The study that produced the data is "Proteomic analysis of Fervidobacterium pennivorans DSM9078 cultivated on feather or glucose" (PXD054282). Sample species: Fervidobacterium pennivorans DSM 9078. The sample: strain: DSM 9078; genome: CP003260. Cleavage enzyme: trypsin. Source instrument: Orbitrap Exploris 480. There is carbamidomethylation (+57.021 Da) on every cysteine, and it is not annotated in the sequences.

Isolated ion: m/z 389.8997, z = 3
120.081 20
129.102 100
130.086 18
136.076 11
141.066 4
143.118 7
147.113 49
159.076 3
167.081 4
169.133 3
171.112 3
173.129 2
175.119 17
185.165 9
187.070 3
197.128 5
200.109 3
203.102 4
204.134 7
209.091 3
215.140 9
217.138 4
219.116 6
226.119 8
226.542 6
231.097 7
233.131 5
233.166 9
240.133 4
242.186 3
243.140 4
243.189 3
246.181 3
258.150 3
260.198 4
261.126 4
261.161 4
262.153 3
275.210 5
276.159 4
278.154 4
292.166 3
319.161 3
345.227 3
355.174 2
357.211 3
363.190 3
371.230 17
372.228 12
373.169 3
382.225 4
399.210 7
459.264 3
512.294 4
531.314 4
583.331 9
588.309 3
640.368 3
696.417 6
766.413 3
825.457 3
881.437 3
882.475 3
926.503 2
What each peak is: y1 (175.119), y2 (262.153), y3 (399.210), y3++ (200.109), y4 (512.294), y5 (583.331), y5++ (292.166), y6 (696.417), y7 (825.457), y8 (926.503), b2 (242.186)
Suggested sequence: IKTEIALHSR
ID confidence: good
Chemical formula: C51H90N16O15
Precursor error: +0.1 ppm
Share of listed intensity explained: 13%
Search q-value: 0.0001
Protein match: CotH protein (Ferpe_1819, H9UEC7)
Position in protein: 477-486
Precursor neutral mass: 1166.677 Da